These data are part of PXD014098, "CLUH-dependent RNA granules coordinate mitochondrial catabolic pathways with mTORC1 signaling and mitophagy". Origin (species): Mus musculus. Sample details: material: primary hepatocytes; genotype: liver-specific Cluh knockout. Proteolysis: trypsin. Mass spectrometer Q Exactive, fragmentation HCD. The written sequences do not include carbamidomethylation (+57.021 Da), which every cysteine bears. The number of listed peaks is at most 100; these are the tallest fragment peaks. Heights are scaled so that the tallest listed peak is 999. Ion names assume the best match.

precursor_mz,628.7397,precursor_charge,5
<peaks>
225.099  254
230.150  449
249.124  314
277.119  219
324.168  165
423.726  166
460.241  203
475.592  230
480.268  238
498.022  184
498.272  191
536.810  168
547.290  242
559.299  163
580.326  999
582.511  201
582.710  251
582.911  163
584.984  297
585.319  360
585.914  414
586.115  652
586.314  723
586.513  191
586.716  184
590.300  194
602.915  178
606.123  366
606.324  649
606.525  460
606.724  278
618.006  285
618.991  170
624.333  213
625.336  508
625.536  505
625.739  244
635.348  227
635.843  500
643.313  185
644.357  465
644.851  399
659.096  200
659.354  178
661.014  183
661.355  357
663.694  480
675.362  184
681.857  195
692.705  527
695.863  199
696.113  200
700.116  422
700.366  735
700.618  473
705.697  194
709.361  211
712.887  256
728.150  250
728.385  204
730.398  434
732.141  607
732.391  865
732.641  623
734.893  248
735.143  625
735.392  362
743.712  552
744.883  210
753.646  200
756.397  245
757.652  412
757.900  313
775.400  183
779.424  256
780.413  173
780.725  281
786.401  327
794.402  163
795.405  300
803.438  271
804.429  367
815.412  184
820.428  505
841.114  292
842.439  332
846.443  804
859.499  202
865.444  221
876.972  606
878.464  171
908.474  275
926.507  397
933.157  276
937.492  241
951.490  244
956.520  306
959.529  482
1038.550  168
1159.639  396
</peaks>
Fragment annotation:
846.443,y8
423.726,y8^2+
959.529,y9 +L
480.268,y9^2+
536.810,y10^2+ +L
1159.639,y11 +S
580.326,y11^2+
644.357,y12^2+ +Q
712.887,y13^2+ +H
475.592,y13^3+
820.428,y15^2+ +SQ
547.290,y15^3+
876.972,y16^2+ +I
584.984,y16^3+
926.507,y17^2+ +V
618.006,y17^3+
663.694,y18^3+ +H
1038.550,y19^2+ +S
692.705,y19^3+
730.398,y20^3+ +L
779.424,y21^3+ +F
841.114,y23^3+ +NA
933.157,y25^3+ +FE
585.914,y26^5+ +K
606.123,y27^5+ +T
804.429,b7
951.490,b8 +F
661.014,b17^3+
635.348,y12-H2O^2+
625.336,precursor-NH3^5+
324.168,int SHV
585.319,y16^3+ isotope
586.115,y26^5+ isotope
586.314,y26^5+ 2nd isotope
586.513,y26^5+ 3rd isotope
606.324,y27^5+ isotope
606.525,y27^5+ 2nd isotope
606.724,y27^5+ 3rd isotope
625.536,precursor-NH3^5+ isotope
625.739,precursor-NH3^5+ 2nd isotope
Peptide: ITKFENAFLSHVISQHQSLLGNIRSDGK (secure, 99%)
Modifications: none | Molecular formula: C139H223N41O42 | Theoretical neutral mass: 3138.6574 Da | Matched intensity: 47% | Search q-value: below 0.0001 | Protein match: ATP synthase F(1) complex subunit alpha, mitochondrial (Atp5f1a, Q03265) | Position in protein: 504-531 | Precursor neutral mass: 3138.662 Da